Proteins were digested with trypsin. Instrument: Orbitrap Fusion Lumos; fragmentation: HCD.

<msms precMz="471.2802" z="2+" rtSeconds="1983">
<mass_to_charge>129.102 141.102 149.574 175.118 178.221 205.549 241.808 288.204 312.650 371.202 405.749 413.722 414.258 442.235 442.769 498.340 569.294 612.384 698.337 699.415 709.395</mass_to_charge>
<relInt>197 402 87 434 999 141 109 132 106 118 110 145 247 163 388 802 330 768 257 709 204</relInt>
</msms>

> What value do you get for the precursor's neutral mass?
In daltons, 940.546, from (m/z − 1.00728) × 2.

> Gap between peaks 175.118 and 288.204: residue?
That is a gap of 113.086, so it matches leucine or isoleucine (L/I) (residue mass 113.084).

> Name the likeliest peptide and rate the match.
K[GG]SNPIIR (confidence 99%)

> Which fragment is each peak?
175.12 y1, 288.20 y2, 498.34 y4, 612.38 y5, 699.42 y6